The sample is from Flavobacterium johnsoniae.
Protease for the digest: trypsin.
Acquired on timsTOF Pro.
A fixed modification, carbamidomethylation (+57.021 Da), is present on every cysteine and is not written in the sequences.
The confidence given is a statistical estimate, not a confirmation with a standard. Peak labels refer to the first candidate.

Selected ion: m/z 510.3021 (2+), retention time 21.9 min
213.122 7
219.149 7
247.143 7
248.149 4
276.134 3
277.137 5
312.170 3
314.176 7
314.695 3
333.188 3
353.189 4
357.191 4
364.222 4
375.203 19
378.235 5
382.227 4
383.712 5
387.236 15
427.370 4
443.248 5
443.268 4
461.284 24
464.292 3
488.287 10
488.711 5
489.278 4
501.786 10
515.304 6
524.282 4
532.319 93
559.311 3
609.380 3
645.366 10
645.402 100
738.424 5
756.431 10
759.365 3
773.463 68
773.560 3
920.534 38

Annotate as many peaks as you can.
219.149 -> a2; 247.143 -> b2; 276.134 -> int. FQ; 314.695 -> y6-NH3++; 357.191 -> b3-H2O; 375.203 -> b3; 378.235 -> y7-H2O++; 387.236 -> y7++; 443.268 -> y4-H2O; 461.284 -> y4; 488.287 -> b4; 501.786 -> precursor-NH3++; 532.319 -> y5; 645.402 -> y6; 756.431 -> y7-NH3; 773.463 -> y7; 920.534 -> y8

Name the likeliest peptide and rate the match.
VFQLAGTRK (confidence 99%)

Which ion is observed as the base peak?
The signal at m/z 645.402 corresponds to y6, namely the last 6 residues (LAGTRK), charge 1+.

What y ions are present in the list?
y4, y5, y6, y7 and y8.

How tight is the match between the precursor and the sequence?
The calculated value is m/z 510.3035, and the resulting error is -2.7 ppm.